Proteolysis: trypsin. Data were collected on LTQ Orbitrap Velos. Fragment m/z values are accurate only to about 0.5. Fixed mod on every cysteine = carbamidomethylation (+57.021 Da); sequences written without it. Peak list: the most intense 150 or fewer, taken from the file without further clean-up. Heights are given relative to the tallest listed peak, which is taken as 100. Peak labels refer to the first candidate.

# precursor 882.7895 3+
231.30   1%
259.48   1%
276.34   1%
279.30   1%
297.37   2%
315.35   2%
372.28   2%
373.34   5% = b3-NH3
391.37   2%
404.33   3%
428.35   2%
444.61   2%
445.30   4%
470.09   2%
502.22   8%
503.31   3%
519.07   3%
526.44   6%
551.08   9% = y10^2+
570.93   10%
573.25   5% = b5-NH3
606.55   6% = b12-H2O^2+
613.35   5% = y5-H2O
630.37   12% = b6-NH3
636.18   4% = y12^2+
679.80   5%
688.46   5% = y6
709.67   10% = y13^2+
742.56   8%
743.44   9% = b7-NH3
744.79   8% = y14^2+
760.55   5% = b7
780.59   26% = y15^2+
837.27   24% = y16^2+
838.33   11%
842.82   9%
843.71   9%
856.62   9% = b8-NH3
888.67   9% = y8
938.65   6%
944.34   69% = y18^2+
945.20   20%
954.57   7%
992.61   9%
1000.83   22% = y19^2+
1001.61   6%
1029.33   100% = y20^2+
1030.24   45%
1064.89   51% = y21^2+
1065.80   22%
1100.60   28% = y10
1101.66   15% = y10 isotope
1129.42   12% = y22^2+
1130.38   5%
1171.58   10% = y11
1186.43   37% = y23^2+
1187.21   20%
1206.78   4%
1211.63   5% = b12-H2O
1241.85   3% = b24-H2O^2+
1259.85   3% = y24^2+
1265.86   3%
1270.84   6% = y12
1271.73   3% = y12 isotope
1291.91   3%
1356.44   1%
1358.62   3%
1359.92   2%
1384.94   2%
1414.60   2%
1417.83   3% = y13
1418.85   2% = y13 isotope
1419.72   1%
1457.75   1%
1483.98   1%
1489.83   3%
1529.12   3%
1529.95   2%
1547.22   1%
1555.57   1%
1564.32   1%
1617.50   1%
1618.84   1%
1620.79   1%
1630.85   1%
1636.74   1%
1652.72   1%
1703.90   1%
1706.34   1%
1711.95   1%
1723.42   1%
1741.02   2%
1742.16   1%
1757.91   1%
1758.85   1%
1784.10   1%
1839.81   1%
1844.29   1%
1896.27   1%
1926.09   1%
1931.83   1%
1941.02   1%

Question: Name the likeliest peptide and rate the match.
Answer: {"QFNEAGLLTLAAFVAPDAEGREQAK": "confident"}

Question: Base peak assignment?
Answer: At m/z 1029.33: y20^2+, corresponding to the last 20 residues (GLLTLAAFVAPDAEGREQAK), charge 2+.

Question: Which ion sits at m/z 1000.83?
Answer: The signal at m/z 1000.83 corresponds to y19^2+, namely the last 19 residues (LLTLAAFVAPDAEGREQAK), charge 2+.

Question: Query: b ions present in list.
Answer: b7.